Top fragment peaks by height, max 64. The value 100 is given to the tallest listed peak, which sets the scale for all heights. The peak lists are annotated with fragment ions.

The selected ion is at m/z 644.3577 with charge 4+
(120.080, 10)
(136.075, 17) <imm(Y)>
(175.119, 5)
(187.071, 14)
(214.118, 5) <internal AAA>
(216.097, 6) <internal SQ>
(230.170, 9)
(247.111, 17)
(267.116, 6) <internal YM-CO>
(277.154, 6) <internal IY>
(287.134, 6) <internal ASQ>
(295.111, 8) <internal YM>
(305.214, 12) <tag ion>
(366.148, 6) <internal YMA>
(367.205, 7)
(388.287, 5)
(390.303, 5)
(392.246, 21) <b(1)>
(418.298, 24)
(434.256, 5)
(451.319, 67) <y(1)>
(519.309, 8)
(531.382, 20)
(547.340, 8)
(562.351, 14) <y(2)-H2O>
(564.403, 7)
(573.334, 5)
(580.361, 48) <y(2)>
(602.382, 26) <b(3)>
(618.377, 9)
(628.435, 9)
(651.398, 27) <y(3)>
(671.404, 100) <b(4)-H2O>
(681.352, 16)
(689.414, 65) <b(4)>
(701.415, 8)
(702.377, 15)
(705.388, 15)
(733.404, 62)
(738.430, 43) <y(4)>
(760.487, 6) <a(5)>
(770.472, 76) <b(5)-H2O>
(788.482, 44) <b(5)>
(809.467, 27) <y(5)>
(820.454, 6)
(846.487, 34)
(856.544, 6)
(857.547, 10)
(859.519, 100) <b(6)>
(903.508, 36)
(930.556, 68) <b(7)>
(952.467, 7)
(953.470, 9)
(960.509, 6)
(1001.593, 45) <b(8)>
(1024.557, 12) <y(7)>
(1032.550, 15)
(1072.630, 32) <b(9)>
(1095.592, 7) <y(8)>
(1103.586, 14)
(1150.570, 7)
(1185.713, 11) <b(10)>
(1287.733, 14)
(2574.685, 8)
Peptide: (tmtpro)-SPISVAAAAIYMASQASAEK(tmtpro)
Assignment confidence: 99%
Not ruled out: n/a
Modifications: a TMTpro tag on the N-terminus and a TMTpro tag on K20; Molecular formula: C101[13C]14H190N24[15N]4O35S; Theoretical neutral mass: 2573.4020 Da; Share of listed intensity explained: 67%; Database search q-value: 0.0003; Taxon: Mus musculus; Order taken from the database: P2-I3, Y11-M12, S14-Q15

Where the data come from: The sample material stems from Mus musculus. Conditions of this sample: material: chondrocytes; extract: total protein (unenriched); fraction: 02. The proteins were cleaved with trypsin. The peptides were measured on Orbitrap Fusion Lumos.